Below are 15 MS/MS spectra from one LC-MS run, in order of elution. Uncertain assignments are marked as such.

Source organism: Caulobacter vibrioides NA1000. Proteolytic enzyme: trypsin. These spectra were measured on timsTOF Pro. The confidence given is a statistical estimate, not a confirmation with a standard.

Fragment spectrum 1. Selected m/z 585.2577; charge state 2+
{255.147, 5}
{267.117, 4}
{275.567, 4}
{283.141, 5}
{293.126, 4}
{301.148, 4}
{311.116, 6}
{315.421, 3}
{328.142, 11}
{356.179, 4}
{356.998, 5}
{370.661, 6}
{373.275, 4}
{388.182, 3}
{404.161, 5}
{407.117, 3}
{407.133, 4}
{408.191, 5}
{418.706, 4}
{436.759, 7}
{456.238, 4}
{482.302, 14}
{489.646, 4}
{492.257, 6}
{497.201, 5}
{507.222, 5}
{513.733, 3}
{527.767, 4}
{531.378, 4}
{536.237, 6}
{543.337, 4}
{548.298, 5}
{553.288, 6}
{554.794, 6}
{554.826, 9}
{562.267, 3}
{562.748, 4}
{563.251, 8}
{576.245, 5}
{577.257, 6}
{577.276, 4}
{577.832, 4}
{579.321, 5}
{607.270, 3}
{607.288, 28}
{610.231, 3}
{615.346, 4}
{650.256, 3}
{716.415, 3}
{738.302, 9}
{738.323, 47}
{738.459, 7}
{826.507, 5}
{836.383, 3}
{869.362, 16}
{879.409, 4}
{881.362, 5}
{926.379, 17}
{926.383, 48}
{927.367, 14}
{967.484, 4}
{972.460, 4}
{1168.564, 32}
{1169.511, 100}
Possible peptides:
1. SGVGMMDC(cam)K(cam)K, 0.70
2. SGVGMMDC(cam)KK(cam), 0.05
The fragments leave the site open.
Annotation (top candidate): 283.141 b4-H2O; 301.148 b4; 492.257 y3; 576.245 precursor-H2O^2+; 607.288 y4; 738.323 y5; 869.362 y6; 926.383 y7; 1169.511 precursor

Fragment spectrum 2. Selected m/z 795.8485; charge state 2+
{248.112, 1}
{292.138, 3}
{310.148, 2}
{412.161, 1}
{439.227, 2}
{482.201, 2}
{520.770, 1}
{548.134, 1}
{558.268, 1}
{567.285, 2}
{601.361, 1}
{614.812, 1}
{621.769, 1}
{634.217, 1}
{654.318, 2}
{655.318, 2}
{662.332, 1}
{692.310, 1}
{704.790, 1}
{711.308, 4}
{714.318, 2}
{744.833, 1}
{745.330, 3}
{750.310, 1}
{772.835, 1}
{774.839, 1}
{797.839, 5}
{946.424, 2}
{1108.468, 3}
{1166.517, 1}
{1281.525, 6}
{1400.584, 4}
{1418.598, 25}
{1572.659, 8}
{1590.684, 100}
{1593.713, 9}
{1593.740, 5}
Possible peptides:
1. TAHN(deam)GYYESQTYR, 0.99
Annotation: 292.138 b3-H2O; 310.148 b3; 439.227 y3; 482.201 b5; 567.285 y4; 654.318 y5; 745.330 y12^2+; 946.424 y7; 1166.517 y9; 1281.525 y10; 1400.584 y11-H2O; 1418.598 y11; 1590.684 precursor

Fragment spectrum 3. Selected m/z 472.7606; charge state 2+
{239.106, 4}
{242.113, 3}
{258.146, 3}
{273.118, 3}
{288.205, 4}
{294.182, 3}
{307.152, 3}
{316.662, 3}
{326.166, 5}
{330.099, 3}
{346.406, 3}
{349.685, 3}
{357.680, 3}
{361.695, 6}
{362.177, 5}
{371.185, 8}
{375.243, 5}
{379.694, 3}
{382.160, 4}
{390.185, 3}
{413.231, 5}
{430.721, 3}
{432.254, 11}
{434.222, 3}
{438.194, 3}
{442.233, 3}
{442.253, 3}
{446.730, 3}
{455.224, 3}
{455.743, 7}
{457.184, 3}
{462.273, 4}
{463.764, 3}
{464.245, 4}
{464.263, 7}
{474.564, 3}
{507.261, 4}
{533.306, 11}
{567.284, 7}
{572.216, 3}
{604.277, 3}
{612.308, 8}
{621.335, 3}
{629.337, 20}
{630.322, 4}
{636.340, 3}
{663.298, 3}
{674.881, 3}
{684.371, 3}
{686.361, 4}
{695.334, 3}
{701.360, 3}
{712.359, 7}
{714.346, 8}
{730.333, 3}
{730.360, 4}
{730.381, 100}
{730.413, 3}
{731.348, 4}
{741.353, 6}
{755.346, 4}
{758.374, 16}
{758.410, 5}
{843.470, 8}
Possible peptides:
1. TITNT(-h2o)GSIR, 0.45
2. TIT(-h2o)NTGSIR, 0.15
The fragments leave the site open.
Annotation (top candidate): 258.146 y5^2+; 288.205 y2; 413.231 y8-H2O^2+; 432.254 y4; 463.764 precursor-H2O^2+; 464.245 precursor-NH3^2+; 612.308 y6-NH3; 629.337 y6; 712.359 y7-H2O; 730.381 y7; 843.470 y8

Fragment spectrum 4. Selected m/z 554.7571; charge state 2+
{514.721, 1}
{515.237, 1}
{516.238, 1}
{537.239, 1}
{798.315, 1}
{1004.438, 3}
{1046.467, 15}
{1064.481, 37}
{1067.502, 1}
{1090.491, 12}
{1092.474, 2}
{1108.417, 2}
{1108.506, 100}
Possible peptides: no confident match

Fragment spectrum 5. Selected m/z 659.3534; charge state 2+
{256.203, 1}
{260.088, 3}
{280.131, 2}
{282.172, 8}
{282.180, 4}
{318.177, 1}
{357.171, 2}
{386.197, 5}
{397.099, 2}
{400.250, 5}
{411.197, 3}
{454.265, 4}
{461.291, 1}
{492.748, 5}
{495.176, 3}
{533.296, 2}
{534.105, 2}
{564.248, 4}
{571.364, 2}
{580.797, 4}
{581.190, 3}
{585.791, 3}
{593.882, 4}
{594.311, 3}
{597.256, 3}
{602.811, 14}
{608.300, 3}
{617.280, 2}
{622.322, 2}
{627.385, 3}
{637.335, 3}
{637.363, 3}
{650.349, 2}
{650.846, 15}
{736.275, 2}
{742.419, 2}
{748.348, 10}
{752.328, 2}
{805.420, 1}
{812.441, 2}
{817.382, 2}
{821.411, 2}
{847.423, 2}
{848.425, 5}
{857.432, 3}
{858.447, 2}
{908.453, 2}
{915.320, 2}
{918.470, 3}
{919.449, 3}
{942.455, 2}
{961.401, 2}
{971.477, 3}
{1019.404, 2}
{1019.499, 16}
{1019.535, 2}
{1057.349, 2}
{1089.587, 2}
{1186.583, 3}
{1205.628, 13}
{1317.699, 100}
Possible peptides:
1. IK(cam)TAVGDDSGLGK, 0.75
Annotation: 260.088 int(DSG); 282.180 b2-NH3; 400.250 b3; 454.265 b4-NH3; 594.311 y12-NH3^2+; 602.811 y12^2+; 627.385 b6; 650.349 precursor-H2O^2+; 650.846 precursor-NH3^2+; 742.419 b7; 748.348 y8; 847.423 y9; 857.432 b8; 918.470 y10; 1019.499 y11; 1186.583 y12-H2O; 1317.699 precursor

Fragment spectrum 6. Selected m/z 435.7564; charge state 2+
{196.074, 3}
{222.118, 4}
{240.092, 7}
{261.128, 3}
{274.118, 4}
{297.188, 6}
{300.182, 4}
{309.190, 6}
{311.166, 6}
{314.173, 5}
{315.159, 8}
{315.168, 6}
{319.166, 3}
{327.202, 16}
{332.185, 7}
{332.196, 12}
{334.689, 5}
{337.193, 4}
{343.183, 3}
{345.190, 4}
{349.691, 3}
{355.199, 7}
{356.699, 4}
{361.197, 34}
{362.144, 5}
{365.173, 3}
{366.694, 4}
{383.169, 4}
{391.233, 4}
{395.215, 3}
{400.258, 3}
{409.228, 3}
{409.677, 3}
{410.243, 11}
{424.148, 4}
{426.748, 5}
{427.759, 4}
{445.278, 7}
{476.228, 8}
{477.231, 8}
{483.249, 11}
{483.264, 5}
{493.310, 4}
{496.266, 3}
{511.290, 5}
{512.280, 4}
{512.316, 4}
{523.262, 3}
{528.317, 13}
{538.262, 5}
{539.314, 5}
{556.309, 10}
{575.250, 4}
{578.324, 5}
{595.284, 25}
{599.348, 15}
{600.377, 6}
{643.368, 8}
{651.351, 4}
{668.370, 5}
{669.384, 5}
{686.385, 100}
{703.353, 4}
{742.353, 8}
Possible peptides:
1. ALSAT(-h2o)LQGK, 0.90
Annotation: 300.182 y6^2+; 315.168 y3-NH3; 332.196 y3; 334.689 y7-H2O^2+; 355.199 int(LSAT(-h2o)); 391.233 y8-H2O^2+; 426.748 precursor-H2O^2+; 445.278 y4; 511.290 y5-NH3; 528.317 y5; 539.314 b6; 599.348 y6; 668.370 y7-H2O; 686.385 y7

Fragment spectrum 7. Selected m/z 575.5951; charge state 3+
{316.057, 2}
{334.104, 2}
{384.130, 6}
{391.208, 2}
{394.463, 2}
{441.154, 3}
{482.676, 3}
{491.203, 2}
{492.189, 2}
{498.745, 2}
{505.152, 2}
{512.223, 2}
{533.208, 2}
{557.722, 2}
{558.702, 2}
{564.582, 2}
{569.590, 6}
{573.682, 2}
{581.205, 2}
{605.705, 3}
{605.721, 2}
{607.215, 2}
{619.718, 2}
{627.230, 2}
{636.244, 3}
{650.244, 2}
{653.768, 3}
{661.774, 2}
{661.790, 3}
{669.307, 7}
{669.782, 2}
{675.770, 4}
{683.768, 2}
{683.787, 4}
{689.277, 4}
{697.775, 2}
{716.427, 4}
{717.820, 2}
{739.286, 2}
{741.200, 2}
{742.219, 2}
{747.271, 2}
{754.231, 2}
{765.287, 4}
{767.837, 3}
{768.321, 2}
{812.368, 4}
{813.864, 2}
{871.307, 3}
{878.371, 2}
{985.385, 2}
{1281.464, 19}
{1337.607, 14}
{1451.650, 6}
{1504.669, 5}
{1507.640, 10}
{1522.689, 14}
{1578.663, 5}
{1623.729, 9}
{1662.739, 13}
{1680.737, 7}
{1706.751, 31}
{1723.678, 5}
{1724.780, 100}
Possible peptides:
1. TTANPEDNQSNAILAK + a calcium ion in place of two protons (+37.947 Da) (site open), 0.90
Annotation: 569.590 precursor-H2O^3+; 669.307 y12^2+; 716.427 y7; 717.820 y13-NH3^2+; 812.368 y15^2+; 1281.464 b12; 1337.607 y12; 1451.650 y13; 1504.669 y14-H2O; 1507.640 b14; 1522.689 y14; 1578.663 b15; 1623.729 y15; 1724.780 precursor

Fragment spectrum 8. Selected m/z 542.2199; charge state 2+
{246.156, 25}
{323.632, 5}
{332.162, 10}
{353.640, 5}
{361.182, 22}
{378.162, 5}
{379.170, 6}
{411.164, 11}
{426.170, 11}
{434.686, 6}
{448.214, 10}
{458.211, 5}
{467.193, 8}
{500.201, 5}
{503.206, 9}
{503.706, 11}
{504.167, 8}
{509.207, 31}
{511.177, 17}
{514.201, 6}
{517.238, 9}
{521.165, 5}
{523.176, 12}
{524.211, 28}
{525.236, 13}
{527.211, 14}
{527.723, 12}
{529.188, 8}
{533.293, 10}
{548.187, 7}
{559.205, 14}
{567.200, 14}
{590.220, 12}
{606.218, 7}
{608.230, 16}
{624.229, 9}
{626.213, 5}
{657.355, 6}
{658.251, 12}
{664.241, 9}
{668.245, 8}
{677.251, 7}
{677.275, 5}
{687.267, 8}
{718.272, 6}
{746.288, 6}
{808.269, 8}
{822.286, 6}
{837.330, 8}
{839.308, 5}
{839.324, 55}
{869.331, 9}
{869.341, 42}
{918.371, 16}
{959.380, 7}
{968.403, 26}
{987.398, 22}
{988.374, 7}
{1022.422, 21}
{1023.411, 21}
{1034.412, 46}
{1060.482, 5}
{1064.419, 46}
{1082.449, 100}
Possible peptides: unidentified

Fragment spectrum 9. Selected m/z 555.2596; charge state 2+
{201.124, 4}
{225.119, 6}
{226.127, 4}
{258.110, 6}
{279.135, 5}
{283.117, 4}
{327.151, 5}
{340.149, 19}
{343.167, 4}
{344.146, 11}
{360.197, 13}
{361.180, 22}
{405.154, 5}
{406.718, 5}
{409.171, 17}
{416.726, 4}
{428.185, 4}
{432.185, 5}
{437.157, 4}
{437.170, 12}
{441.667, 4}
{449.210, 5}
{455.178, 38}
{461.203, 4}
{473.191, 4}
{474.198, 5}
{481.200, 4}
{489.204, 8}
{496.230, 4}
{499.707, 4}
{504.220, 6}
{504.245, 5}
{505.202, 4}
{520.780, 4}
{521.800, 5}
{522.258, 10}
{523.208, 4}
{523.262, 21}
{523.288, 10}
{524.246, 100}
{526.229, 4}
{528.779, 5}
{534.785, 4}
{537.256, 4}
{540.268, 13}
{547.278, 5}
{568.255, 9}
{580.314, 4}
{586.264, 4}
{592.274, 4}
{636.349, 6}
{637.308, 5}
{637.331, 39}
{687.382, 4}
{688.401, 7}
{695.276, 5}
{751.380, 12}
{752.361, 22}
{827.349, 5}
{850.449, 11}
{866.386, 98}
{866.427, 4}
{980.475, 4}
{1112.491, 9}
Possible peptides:
1. ELDDLYQ(deam)GR, 0.95
Annotation: 225.119 b2-H2O; 340.149 b3-H2O; 344.146 int(LDD); 361.180 y3; 455.178 b4-H2O; 473.191 b4; 524.246 y4; 568.255 b5-H2O; 586.264 b5; 637.331 y5; 752.361 y6; 980.475 y8

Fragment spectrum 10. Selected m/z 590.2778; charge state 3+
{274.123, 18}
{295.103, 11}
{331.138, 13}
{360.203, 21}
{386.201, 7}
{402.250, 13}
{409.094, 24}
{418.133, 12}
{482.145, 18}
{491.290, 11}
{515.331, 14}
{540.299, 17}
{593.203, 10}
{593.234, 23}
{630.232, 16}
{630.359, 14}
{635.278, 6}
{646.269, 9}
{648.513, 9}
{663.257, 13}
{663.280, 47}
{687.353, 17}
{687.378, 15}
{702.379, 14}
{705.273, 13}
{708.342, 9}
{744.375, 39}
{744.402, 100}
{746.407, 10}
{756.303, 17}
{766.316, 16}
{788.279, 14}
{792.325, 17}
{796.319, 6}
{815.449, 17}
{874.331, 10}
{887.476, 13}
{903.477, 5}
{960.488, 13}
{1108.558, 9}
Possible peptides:
1. FTNNDAFGSAGGDINIR, 0.90
Annotation: 402.250 y3; 515.331 y4; 630.359 y5; 635.278 a6; 663.280 b6; 687.378 y6; 744.402 y7; 792.325 b7-H2O; 815.449 y8

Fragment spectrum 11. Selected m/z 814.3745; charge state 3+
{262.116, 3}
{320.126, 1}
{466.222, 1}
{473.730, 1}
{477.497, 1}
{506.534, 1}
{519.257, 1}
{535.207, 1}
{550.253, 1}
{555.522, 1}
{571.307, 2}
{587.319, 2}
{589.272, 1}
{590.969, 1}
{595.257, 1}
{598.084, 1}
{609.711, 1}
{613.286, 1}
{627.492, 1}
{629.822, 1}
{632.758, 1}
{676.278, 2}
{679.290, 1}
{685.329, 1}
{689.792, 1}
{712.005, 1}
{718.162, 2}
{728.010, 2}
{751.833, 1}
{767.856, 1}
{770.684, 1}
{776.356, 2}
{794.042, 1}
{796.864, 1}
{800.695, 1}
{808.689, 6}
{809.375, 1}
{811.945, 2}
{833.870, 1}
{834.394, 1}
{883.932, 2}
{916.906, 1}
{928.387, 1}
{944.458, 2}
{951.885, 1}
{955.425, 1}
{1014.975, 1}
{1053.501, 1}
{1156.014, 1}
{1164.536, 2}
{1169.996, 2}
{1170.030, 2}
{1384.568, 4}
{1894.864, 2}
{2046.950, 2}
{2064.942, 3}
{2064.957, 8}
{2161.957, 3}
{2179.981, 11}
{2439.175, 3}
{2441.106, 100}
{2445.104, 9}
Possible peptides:
1. NFDGLEVDGTVAQINQDGQLNR plus a potassium ion in place of a proton (+37.956 Da), site not determined, 0.40
Annotation: 262.116 b2; 587.319 y5; 676.278 b6; 685.329 y6-NH3; 776.356 y21^3+; 808.689 precursor-NH3^3+; 833.870 y15^2+; 944.458 y8; 1384.568 b13; 1894.864 y17; 2046.950 y19-H2O; 2064.957 y19; 2161.957 y20-H2O; 2179.981 y20; 2441.106 precursor

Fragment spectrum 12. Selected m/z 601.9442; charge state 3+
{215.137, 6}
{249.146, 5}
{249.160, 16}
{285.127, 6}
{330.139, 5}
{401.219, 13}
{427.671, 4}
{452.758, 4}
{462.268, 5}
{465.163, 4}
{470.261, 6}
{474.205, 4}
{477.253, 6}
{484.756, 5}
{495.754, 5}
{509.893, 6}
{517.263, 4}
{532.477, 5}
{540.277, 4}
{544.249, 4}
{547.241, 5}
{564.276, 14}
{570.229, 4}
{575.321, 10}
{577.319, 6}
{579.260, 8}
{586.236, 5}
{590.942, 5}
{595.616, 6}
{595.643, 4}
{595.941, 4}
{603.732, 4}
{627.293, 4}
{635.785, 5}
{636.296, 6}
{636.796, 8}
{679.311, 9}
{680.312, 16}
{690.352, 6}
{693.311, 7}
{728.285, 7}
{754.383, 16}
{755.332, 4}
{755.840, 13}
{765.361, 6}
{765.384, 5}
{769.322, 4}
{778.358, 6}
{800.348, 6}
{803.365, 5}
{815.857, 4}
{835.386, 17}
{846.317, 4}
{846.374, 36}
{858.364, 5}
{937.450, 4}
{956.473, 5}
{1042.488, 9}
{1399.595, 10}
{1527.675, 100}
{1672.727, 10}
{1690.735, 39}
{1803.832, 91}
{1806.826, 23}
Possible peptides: no confident match

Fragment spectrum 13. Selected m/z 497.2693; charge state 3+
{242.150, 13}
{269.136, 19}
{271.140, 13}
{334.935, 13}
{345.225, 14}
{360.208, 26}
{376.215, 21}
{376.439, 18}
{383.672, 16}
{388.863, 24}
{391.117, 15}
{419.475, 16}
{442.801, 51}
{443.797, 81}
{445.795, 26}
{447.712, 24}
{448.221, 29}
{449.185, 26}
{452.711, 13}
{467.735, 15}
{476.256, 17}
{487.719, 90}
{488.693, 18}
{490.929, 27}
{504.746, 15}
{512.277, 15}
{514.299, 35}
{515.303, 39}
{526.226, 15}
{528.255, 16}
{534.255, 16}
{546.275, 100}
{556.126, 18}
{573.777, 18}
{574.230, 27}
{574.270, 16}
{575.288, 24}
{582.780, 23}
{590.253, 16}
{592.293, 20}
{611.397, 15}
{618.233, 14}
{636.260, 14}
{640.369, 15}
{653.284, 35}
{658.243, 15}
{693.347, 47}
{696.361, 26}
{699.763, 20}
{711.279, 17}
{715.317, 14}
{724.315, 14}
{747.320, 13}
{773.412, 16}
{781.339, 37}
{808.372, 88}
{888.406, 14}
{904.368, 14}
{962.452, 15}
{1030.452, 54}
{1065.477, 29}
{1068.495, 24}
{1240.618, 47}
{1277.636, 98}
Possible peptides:
1. VILVGNLGADPEIR, carrying an aluminium ion in place of three protons (+23.958 Da) at an undetermined site, 0.90
Annotation: 242.150 int(LGA); 271.140 int(VGN); 447.712 y8^2+; 504.746 y9^2+; 514.299 y4; 573.777 y11-H2O^2+; 574.270 y11-NH3^2+; 582.780 y11^2+; 636.260 y5-NH3; 653.284 y5; 724.315 y6; 781.339 y7; 1065.477 y10; 1277.636 y12

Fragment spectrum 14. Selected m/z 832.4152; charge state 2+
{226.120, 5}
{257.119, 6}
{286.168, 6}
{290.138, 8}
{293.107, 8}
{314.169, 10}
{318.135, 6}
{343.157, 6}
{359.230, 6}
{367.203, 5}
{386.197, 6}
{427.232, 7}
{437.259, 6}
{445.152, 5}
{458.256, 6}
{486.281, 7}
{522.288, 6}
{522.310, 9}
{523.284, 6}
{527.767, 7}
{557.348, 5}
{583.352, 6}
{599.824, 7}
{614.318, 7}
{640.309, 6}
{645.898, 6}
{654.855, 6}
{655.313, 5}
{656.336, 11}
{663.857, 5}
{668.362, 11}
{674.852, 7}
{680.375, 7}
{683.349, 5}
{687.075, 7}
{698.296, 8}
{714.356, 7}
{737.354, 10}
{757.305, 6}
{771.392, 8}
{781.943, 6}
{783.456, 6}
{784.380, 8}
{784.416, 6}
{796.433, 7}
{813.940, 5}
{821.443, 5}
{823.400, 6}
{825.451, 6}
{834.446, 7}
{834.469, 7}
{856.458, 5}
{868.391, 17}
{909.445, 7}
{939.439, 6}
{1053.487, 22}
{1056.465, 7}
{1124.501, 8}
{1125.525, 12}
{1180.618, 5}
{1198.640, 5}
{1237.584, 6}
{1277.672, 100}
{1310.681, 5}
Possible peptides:
1. GAGIGALAGGAIGNYMDR, 0.90
Annotation: 427.232 b6; 522.310 b7-H2O; 668.362 b9; 698.296 y5; 796.433 b11; 823.400 precursor-H2O^2+; 868.391 y7; 939.439 y8; 1053.487 y10; 1124.501 y11; 1237.584 y12

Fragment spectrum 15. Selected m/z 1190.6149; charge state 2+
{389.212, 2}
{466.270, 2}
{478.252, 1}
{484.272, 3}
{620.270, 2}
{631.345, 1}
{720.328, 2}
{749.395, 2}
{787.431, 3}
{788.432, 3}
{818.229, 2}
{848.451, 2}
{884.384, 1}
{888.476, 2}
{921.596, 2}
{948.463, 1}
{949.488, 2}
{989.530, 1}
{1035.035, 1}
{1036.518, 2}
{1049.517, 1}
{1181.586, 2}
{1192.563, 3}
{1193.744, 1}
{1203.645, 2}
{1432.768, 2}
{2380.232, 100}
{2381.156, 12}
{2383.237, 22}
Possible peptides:
1. TPITAFN(deam)TTTGAITTTPTISDVR, 0.85
Annotation: 389.212 y3; 466.270 b5-H2O; 484.272 b5; 631.345 b6; 787.431 y7; 888.476 y8; 948.463 b9; 989.530 y9; 1035.035 y20^2+; 1049.517 b10; 1203.645 y11; 1432.768 y14; 2380.232 precursor